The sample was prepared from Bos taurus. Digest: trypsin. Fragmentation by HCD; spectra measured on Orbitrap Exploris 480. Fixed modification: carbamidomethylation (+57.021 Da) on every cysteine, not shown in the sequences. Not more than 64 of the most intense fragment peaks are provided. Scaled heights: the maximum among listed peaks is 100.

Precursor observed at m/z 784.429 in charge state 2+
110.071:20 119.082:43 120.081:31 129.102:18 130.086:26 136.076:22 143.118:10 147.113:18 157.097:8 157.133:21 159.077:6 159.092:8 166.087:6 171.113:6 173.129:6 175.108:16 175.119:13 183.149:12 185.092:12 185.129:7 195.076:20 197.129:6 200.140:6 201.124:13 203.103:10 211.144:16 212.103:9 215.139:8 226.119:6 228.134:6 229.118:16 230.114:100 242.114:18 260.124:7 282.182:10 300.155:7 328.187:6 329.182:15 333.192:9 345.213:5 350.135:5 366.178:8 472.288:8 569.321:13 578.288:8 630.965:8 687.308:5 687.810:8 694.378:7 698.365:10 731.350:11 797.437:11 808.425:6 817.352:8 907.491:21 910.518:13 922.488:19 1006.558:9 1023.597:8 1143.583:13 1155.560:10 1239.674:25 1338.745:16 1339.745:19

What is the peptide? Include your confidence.
TQVSELLVEHVWK, probability 99%

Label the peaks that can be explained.
y_1: 147.113
y_2: 333.192
y_4: 569.321
y_5: 698.365
y_6: 797.437
y_7: 910.518
y_8: 1023.597
y_10: 1239.674
y_11: 1338.745
b_2: 230.114
b_3: 329.182
y_1-H2O: 129.102
y_1-NH3: 130.086
b_2-H2O: 212.103
internal VEH: 366.178
imm(H): 110.071
imm(W): 159.092
y_11 isotope: 1339.745

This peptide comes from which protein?
Retinol-binding protein 3 (RBP3, P12661), residues 1055 to 1067 (not unique: other genes encoding it, 1).

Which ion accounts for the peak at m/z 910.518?
m/z 910.518 is labelled y_7, which refers to the last 7 residues (LVEHVWK), charge 1+.

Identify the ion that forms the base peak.
m/z 230.114: b_2, the first 2 residues (TQ), charge 1+.

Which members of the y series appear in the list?
y1, y2, y4, y5, y6, y7, y8, y10 and y11.